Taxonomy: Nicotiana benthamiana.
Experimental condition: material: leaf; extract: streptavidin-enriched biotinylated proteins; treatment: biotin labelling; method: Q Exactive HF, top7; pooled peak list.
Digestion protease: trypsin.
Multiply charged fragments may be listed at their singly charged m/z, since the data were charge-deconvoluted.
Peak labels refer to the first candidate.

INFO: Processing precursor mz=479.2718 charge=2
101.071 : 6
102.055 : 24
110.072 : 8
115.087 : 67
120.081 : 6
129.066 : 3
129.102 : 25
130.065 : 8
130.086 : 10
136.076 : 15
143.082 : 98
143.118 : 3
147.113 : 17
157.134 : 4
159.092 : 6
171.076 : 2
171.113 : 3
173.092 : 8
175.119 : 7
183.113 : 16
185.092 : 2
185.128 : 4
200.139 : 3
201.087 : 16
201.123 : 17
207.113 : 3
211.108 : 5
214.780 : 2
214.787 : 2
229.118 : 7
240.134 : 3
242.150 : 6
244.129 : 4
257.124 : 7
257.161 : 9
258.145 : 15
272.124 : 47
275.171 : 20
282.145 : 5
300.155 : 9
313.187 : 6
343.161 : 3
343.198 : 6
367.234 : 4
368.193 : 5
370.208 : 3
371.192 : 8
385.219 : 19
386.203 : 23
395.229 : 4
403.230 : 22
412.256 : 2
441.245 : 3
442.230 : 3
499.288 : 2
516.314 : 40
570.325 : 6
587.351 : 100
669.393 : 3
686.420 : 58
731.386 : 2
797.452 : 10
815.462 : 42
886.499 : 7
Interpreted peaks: {"y1": 147.113, "y2": 275.171, "y3": 403.230, "y4": 516.314, "y5": 587.351, "y6": 686.420, "y7": 815.462, "y8": 886.499, "b2": 143.082, "b3": 272.124, "b4": 371.192, "b5": 442.230, "y1-18": 129.102, "y1-17": 130.086, "y2-18": 257.161, "y2-17": 258.145, "y3-18": 385.219, "y3-17": 386.203, "y4-17": 499.288, "y5-17": 570.325, "y6-17": 669.393, "y7-18": 797.452, "a2": 115.087, "a3": 244.129, "a4": 343.198, "internal-VA-28": 143.118, "internal-AL-28": 157.134, "internal-VA": 171.113, "internal-AE-28": 173.092, "internal-AL": 185.128, "internal-AE": 201.087, "internal-EV-28": 201.123, "internal-EV-18": 211.108, "internal-EV": 229.118, "internal-LQ": 242.150, "internal-QQ": 257.124, "internal-AEV-18": 282.145, "internal-AEV": 300.155, "internal-ALQ": 313.187, "internal-LQQ": 370.208, "internal-VALQ": 412.256, "internal-ALQQ": 441.245, "imm(Q)": 101.071, "imm(E)": 102.055}
Best match: AAEVALQQK, probability 0.99
Modified residues: none
Matched intensity: 88%
Backbone bonds with an ion: 8 of 8
Observed mass: 956.529 Da